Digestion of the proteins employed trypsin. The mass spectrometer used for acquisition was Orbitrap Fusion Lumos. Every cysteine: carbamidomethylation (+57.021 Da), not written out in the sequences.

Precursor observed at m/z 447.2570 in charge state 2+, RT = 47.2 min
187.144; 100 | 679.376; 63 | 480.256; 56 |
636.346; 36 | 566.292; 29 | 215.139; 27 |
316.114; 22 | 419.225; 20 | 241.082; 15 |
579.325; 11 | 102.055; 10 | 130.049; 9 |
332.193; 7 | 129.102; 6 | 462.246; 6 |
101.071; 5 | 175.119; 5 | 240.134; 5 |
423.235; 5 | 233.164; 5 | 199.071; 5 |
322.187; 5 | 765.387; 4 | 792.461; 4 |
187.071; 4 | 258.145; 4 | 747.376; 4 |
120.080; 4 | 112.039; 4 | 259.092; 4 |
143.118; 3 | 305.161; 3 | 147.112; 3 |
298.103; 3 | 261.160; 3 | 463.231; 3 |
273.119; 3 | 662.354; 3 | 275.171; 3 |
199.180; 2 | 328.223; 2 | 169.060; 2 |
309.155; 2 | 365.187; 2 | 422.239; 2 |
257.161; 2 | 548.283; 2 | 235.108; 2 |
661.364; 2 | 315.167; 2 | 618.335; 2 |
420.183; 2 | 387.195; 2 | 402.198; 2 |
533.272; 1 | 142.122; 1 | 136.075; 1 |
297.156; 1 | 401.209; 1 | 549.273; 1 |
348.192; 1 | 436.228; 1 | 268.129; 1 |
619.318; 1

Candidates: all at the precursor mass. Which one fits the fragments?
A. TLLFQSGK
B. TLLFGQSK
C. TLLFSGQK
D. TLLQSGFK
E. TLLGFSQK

C, TLLFSGQK. b and y ions matched: 7 for A, 7 for B, 9 for C, 6 for D and 7 for E.

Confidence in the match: 99%
Ion assignments: 147.112 y1 | 275.171 y2 | 332.193 y3 | 419.225 y4 | 566.292 y5 | 679.376 y6 | 792.461 y7 | 215.139 b2 | 328.223 b3 | 129.102 y1-18 | 257.161 y2-18 | 258.145 y2-17 | 315.167 y3-17 | 402.198 y4-17 | 548.283 y5-18 | 661.364 y6-18 | 662.354 y6-17 | 187.144 a2 | 233.164 internal LF-28 | 235.108 internal FS | 261.160 internal LF | 273.119 internal SGQ | 348.192 internal LFS | 101.071 immonium Q | 120.080 immonium F